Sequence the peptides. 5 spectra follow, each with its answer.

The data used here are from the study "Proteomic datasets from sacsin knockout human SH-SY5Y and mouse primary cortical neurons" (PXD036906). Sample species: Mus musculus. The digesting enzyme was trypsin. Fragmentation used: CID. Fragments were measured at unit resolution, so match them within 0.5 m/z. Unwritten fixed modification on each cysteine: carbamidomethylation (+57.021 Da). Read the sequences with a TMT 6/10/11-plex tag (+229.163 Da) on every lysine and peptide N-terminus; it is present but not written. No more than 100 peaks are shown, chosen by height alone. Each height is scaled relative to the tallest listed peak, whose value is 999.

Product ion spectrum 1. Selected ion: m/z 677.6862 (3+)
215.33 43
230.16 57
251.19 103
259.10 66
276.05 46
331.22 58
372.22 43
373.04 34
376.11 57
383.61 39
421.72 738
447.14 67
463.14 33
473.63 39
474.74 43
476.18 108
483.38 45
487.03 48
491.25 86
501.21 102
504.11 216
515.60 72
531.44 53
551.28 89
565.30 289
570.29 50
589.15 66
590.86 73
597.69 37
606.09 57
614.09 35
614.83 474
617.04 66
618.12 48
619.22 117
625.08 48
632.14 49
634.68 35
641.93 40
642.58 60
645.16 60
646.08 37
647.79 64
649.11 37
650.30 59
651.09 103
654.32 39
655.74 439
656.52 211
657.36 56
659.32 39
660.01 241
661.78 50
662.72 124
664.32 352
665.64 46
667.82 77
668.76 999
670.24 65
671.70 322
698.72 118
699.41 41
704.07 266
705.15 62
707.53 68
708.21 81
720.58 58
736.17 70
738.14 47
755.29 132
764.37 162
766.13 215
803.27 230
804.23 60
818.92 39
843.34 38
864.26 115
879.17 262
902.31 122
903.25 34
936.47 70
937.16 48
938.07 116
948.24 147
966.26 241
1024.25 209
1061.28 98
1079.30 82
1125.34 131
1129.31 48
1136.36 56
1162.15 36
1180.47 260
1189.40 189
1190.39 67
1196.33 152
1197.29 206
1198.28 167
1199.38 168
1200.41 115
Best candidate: RDPEDMGVVVSLGTGNR
Probability correct: 0.99
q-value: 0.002
Marked peaks: y(4) 447.14 | y(5) 504.11 | y(6) 617.04 | y(7) 704.07 | y(8) 803.27 | y(9) 902.31 | y(12) 1189.40 | y(15)^2+ 766.13 | b(2)^2+ 251.19 | b(5)^2+ 421.72 | b(8) 1129.31 | b(8)^2+ 565.30 | b(9)^2+ 614.83 | b(10)^2+ 664.32 | b(12)^2+ 764.37 | b(14)^2+ 843.34 | b(11)-H2O^2+ 698.72 | b(12)-H2O^2+ 755.29 | a(3) 570.29 | b(2) or y(10)^2+ 501.21 | b(10)-NH3^2+ or b(10)-H2O^2+ 655.74 | b(11)^2+ or y(14)-H2O^2+ 708.21 | precursor-H2O^3+ 671.70 | y(7) isotope 705.15 | y(8) isotope 804.23 | y(9) isotope 903.25 | y(12) isotope 1190.39

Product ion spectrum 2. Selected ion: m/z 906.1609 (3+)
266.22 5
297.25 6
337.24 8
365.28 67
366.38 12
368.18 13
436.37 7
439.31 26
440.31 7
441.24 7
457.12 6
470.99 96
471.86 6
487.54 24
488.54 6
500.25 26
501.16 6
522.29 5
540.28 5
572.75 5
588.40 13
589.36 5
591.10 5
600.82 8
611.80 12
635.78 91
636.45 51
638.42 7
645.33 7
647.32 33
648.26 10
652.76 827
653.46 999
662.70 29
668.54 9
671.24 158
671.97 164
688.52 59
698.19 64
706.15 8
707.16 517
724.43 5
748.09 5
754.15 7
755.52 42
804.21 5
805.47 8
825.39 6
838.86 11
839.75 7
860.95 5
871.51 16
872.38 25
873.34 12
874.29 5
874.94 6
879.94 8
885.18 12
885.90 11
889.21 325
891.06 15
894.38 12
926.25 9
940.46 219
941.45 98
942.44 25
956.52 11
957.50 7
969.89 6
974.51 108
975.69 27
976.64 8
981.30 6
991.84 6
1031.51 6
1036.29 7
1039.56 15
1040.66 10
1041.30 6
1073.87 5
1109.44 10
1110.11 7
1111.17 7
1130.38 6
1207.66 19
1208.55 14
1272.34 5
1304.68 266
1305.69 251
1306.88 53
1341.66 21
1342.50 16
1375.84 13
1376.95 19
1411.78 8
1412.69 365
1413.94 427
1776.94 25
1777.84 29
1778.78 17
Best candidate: SVATGPMTPQAAAPPAVPPVFPEVR
Probability correct: 0.90
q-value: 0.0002
Marked peaks: y(4) 500.25 | y(5) 647.32 | y(8) 940.46 | y(8)^2+ 470.99 | y(12) 1304.68 | y(12)^2+ 652.76 | y(13)^2+ 688.52 | y(17)^2+ 872.38 | b(8) 974.51 | b(11)^2+ 635.78 | b(12) 1341.66 | b(12)^2+ 671.24 | b(13) 1412.69 | b(13)^2+ 707.16 | b(14)^2+ 755.52 | b(17) 1776.94 | b(17)^2+ 889.21 | y(4) isotope 501.16 | y(5) isotope 648.26 | y(8) isotope 941.45 | b(8) isotope 975.69 | y(12) isotope 1305.69 | b(12) isotope 1342.50 | b(17) isotope 1777.84

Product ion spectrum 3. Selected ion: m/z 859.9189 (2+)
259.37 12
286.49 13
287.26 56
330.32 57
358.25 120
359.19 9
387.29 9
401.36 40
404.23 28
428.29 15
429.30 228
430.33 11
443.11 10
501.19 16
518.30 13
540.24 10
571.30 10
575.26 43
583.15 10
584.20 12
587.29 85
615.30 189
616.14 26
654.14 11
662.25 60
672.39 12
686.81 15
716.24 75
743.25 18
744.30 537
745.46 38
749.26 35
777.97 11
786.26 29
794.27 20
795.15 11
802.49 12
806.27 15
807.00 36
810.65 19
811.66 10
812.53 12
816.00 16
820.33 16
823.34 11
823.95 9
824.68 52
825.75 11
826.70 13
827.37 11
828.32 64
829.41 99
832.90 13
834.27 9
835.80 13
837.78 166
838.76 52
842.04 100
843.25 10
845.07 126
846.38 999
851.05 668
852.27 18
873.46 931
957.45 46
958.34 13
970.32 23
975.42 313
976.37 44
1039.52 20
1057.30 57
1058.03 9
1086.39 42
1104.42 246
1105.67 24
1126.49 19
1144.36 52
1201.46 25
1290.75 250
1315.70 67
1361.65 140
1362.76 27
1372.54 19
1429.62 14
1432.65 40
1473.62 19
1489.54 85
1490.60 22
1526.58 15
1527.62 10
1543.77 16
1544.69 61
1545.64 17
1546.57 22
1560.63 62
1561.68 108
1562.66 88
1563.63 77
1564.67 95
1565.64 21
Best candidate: GAAWEEPSSGNGTAR
Probability correct: 0.99
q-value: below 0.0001
Marked peaks: y(4) 404.23 | y(6) 575.26 | y(7) 662.25 | y(8) 749.26 | y(9) 846.38 | y(10) 975.42 | y(11) 1104.42 | y(12) 1290.75 | y(13) 1361.65 | y(14) 1432.65 | b(1) 287.26 | b(2) 358.25 | b(3) 429.30 | b(4) 615.30 | b(5) 744.30 | b(6) 873.46 | b(7) 970.32 | b(10) 1201.46 | b(11) 1315.70 | b(14) 1544.69 | y(9)-H2O 828.32 | y(9)-NH3 829.41 | y(10)-H2O 957.45 | y(11)-H2O 1086.39 | b(8)-H2O 1039.52 | a(3) 401.36 | a(4) 587.29 | precursor-H2O^2+ 851.05 | b(2) isotope 359.19 | b(3) isotope 430.33 | b(4) isotope 616.14 | b(5) isotope 745.46 | y(10)-H2O isotope 958.34 | y(10) isotope 976.37 | y(13) isotope 1362.76 | b(14) isotope 1545.64

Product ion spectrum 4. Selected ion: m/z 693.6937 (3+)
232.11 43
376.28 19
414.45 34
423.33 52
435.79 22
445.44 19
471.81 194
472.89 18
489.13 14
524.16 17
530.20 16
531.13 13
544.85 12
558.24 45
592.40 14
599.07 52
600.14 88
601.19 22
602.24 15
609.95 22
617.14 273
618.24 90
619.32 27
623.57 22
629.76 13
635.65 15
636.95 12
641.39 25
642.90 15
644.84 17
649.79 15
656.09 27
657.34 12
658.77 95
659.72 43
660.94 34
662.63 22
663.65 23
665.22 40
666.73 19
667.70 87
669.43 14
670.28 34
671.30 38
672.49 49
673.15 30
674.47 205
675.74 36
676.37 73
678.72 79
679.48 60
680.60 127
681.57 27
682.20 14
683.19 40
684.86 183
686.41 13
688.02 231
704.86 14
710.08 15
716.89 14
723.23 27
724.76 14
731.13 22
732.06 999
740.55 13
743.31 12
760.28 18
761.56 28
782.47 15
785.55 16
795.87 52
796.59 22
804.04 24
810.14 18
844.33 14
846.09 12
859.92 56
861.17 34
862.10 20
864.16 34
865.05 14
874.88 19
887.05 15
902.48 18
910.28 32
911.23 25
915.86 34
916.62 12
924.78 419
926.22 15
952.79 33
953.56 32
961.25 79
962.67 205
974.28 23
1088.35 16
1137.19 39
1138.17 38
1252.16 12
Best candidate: TNIIRDYLEDQQEGR
Probability correct: 0.99
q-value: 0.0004
Marked peaks: y(2) 232.11 | y(5) 617.14 | y(8) 974.28 | y(12)^2+ 761.56 | b(3) 558.24 | b(4) 671.30 | b(6)^2+ 471.81 | b(8)^2+ 609.95 | b(9)^2+ 674.47 | b(11)^2+ 795.87 | b(12)^2+ 859.92 | b(13)^2+ 924.78 | y(5)-NH3 600.14 | b(10)^2+ or y(6) 732.06 | precursor-H2O^3+ 688.02 | y(5)-NH3 isotope 601.19 | y(5) isotope 618.24

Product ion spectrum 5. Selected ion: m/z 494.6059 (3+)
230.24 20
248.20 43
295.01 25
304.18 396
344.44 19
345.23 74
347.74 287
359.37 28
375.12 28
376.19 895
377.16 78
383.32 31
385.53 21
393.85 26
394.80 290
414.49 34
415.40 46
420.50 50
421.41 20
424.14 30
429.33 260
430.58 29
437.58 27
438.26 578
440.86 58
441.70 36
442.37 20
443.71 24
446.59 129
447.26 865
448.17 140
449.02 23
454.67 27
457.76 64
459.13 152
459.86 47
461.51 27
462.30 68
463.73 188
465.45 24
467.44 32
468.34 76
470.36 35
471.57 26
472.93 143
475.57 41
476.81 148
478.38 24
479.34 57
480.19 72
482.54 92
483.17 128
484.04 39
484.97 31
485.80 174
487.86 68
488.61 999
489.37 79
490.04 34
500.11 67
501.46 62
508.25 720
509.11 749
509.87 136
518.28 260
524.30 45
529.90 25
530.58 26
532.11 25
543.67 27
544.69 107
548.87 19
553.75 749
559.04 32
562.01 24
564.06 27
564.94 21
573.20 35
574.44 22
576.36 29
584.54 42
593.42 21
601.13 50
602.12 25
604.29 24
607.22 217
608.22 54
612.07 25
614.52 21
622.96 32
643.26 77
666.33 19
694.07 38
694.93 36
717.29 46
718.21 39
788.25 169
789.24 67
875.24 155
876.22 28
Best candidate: ALSTDASCAK
Probability correct: 0.99
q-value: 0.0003
Marked peaks: y(1) 376.19 | y(2) 447.26 | y(3) 607.22 | y(3)^2+ 304.18 | y(4)^2+ 347.74 | b(5) 717.29 | b(6) 788.25 | b(6)^2+ 394.80 | b(7) 875.24 | b(7)^2+ 438.26 | b(8)^2+ 518.28 | b(9)^2+ 553.75 | b(3)-H2O 483.17 | b(8)-H2O^2+ 509.11 | b(9)-H2O^2+ 544.69 | b(7)-H2O^2+ or y(2)-H2O 429.33 | precursor-H2O^3+ 488.61 | y(1) isotope 377.16 | y(2) isotope 448.17 | b(3)-H2O isotope 484.04 | y(3) isotope 608.22 | b(6) isotope 789.24 | b(7) isotope 876.22